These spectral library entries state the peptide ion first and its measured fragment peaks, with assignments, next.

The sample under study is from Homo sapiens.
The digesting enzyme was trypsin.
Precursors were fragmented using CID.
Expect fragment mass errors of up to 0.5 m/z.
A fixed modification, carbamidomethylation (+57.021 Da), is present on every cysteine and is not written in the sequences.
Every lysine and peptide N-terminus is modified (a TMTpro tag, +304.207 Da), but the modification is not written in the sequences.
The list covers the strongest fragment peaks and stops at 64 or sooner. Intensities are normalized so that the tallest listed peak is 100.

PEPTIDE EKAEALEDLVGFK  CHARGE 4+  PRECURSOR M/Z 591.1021
[
(299.83 | 2)
(377.97 | 3) [y4 2+]
(388.43 | 1)
(417.67 | 1)
(450.44 | 1)
(451.42 | 16) [y1]
(452.46 | 2) [y1 isotope]
(460.69 | 3)
(499.10 | 9)
(527.44 | 1)
(530.88 | 2)
(536.82 | 39)
(537.46 | 2)
(554.50 | 5)
(563.84 | 9)
(569.89 | 100)
(570.84 | 2)
(575.33 | 3)
(582.56 | 1)
(598.56 | 10) [y2]
(599.51 | 2) [y2 isotope]
(626.03 | 4) [b6 2+]
(628.63 | 2)
(637.94 | 21)
(654.51 | 2)
(655.55 | 27) [y3]
(656.55 | 5) [y3 isotope]
(690.62 | 2) [b7 2+]
(748.16 | 19) [b8 2+]
(754.60 | 2)
(795.55 | 1)
(804.46 | 15) [b9 2+]
(805.16 | 8)
(854.35 | 3) [b10 2+]
(882.89 | 16) [b11 2+]
]
P(correct): 99%